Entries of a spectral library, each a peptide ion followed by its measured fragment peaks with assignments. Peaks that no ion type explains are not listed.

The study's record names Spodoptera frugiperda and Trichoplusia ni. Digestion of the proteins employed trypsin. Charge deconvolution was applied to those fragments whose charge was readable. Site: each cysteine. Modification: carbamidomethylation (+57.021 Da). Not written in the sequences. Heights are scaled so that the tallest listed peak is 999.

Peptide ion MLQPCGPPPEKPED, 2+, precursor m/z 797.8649
133.04 53 immonium C(cam)
217.14 999 a2
245.08 85 y2-H2O
245.13 358 b2
315.11 271 int(PCG)
324.15 80 int(PPE)
355.20 160 int(PEK)
360.14 707 y3
373.19 252 b3
412.16 99 int(PCGP)
421.21 138 int(PPPE)
452.25 609 int(PPEK)
488.23 181 y4
509.22 93 int(PCGPP)
549.30 395 int(PPPEK)
714.33 180 y6
811.38 519 y7
908.43 541 y8
965.46 376 y9
1125.48 106 y10
1222.54 984 y11
1332.59 122 y12-H2O
Posterior probability: 0.99

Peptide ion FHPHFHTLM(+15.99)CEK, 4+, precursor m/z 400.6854
110.07 999 immonium H
120.08 942 immonium F
129.10 261 y1-H2O
130.09 148 y1-NH3
133.04 70 immonium C(cam)
147.11 138 y1
207.12 57 int(HP-CO)
235.12 352 int(HP)
257.14 365 a2
262.09 44 int(CE-CO)
276.16 56 y2
285.13 713 b2
290.08 37 int(CE)
368.17 27 int(FHT-H2O)
382.19 67 b3
386.18 20 int(FHT)
419.16 23 y3-NH3
436.19 125 y3
491.25 54 a4
501.23 23 b4-H2O
519.23 163 y4-CH4SO
519.25 32 b4
583.22 77 y4
620.29 70 int(PHFHT)
632.30 56 y5-CH4SO
696.31 25 y5
733.36 61 y6-CH4SO
775.38 138 a6
803.37 129 b6
870.41 40 y7-CH4SO
886.41 116 b7-H2O
904.42 56 b7
1017.48 21 y8-CH4SO
1154.54 47 y9-CH4SO
1251.59 25 y10-CH4SO
Posterior probability: 0.99

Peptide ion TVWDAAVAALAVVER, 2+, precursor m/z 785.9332
158.09 58 y1-NH3
159.09 842 immonium W
173.13 668 a2
175.12 968 y1
183.11 37 b2-H2O
201.12 330 b2
242.15 129 int(AAV)
258.11 102 int(DAA)
304.16 43 y2
327.20 69 int(AALA)
357.18 125 int(DAAV)
373.15 247 int(WDA)
401.18 41 int(VWD)
403.24 32 y3
502.30 114 y4
555.25 40 b5-H2O
573.34 212 y5
626.29 78 b6-H2O
644.30 34 b6
686.42 189 y6
725.37 33 b7-H2O
757.46 484 y7
828.49 999 y8
998.60 638 y10
1069.64 404 y11
1184.66 394 y12
1370.74 295 y13
Posterior probability: 0.99

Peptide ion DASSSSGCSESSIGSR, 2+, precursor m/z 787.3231
112.09 21 immonium R-NH3
133.04 108 immonium C(cam)
145.06 30 int(SG)
147.08 139 int(SS-CO)
157.06 300 int(SS-H2O)
158.09 52 y1-NH3
159.08 776 a2
169.06 44 b2-H2O
175.07 204 int(SS)
175.12 262 y1
187.07 999 b2
199.07 51 int(SE-H2O)
217.08 30 int(SE)
218.06 37 int(GC)
245.12 22 y2-NH3
246.11 95 a3
248.07 23 int(CS)
256.09 576 b3-H2O
262.15 139 y2
274.10 431 b3
302.15 65 y3-NH3
305.09 58 int(SGC)
319.17 849 y3
343.12 373 b4-H2O
361.14 65 b4
415.23 30 y4-NH3
430.16 114 b5-H2O
432.26 222 y4
448.17 24 b5
464.14 27 int(CSES)
517.19 39 b6-H2O
519.29 291 y5
574.21 25 b7-H2O
588.31 36 y6-H2O
606.32 626 y6
717.35 42 y7-H2O
735.36 314 y7
804.38 93 y8-H2O
822.39 759 y8
964.41 35 y9-H2O
982.43 467 y9
1021.43 68 y10-H2O
1039.45 963 y10
1108.47 94 y11-H2O
1126.48 904 y11
1195.50 93 y12-H2O
1213.51 582 y12
1282.53 48 y13-H2O
1300.54 277 y13
1369.56 21 y14-H2O
1387.58 107 y14
Posterior probability: 0.99

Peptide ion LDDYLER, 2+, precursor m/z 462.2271
112.09 48 immonium R-NH3
136.08 337 immonium Y
157.11 26 y1-H2O
158.09 79 y1-NH3
175.12 735 y1
201.12 504 a2
211.11 46 b2-H2O
229.12 262 b2
287.13 194 y2-NH3
304.16 173 y2
344.14 139 b3
392.18 28 int(DYL)
394.12 134 int(DDY)
400.22 123 y3-NH3
417.25 307 y3
507.20 22 b4
563.28 50 y4-NH3
580.31 916 y4
677.32 22 y5-H2O
678.31 31 y5-NH3
695.33 658 y5
792.35 130 y6-H2O
810.36 999 y6
Posterior probability: 0.99